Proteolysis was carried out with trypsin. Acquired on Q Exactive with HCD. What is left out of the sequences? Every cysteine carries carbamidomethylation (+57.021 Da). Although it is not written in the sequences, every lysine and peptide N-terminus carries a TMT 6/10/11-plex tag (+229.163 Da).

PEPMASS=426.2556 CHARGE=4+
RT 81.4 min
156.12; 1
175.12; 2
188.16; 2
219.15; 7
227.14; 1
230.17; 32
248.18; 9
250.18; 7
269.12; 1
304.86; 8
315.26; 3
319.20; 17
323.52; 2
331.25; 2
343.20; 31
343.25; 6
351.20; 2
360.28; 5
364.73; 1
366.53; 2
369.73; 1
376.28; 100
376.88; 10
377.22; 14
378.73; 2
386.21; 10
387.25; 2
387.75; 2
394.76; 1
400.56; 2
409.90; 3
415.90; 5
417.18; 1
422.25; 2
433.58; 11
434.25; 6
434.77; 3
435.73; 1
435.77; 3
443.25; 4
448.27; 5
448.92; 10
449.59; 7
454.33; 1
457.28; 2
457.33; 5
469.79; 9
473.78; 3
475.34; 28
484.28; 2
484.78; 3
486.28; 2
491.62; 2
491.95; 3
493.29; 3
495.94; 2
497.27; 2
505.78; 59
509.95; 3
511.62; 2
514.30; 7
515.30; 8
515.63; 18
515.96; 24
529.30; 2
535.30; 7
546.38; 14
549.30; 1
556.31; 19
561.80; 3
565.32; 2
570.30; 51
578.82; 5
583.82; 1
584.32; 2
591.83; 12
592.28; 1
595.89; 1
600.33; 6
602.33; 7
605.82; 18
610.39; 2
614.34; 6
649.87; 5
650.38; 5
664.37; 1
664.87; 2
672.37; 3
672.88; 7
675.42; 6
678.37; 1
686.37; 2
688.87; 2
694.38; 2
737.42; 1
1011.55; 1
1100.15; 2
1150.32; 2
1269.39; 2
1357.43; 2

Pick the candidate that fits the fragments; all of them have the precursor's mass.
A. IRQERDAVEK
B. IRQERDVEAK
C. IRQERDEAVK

Option C, IRQERDEAVK. Matched ions (b and y): 10 for A, 10 for B and 16 for C.

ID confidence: very strong
Interpreted peaks: 376.28 (y1), 475.34 (y2), 546.38 (y3), 675.42 (y4), 473.78 (y6++), 602.33 (y8++), 343.25 (b1), 250.18 (b2++), 378.73 (b4++), 304.86 (b5+++), 514.30 (b6++), 343.20 (b6+++), 578.82 (b7++), 386.21 (b7+++), 614.34 (b8++), 409.90 (b8+++), 457.33 (y2-H2O), 529.30 (y7-H2O++), 610.39 (b3-NH3), 369.73 (b4-H2O++), 448.27 (b5-NH3++), 505.78 (b6-NH3++), 570.30 (b7-NH3++), 605.82 (b8-NH3++), 315.26 (a1), 230.17 (tag ion)